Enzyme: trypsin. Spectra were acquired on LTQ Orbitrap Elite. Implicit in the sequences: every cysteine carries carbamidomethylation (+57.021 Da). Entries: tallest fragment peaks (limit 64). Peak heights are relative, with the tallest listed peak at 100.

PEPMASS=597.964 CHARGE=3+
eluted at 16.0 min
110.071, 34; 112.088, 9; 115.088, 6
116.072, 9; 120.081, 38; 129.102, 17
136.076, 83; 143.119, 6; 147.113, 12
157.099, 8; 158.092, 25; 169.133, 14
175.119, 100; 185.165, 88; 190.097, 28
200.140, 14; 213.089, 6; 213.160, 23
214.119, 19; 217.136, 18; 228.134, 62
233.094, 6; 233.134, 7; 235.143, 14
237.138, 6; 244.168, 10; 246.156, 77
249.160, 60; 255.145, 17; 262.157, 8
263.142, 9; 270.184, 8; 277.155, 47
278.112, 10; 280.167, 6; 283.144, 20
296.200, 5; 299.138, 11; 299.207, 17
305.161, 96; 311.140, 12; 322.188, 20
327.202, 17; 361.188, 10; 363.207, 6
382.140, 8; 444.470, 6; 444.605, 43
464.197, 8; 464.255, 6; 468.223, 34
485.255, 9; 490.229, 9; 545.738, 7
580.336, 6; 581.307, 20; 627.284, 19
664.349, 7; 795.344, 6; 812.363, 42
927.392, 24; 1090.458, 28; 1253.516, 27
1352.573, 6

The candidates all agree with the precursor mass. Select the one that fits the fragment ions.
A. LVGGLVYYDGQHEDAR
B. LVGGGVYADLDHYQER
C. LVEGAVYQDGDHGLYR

Which one? A, LVGGLVYYDGQHEDAR. Matched b and y ions: 15 for A, 4 for B and 2 for C.

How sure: high
Identified fragments:
m/z 175.119: y1
m/z 246.156: y2
m/z 361.188: y3
m/z 490.229: y4
m/z 627.284: y5
m/z 812.363: y7
m/z 927.392: y8
m/z 464.197: y8^2
m/z 1090.458: y9
m/z 545.738: y9^2
m/z 1253.516: y10
m/z 1352.573: y11
m/z 213.160: b2
m/z 270.184: b3
m/z 327.202: b4
m/z 158.092: y1-17
m/z 795.344: y7-17
m/z 185.165: a2
m/z 299.207: a4
m/z 129.102: VG-28 internal
m/z 157.099: VG internal
m/z 214.119: VGG internal
m/z 228.134: GGL internal
m/z 235.143: VY-28 internal
m/z 263.142: VY internal
m/z 110.071: imm H
m/z 112.088: imm R-17
m/z 136.076: imm Y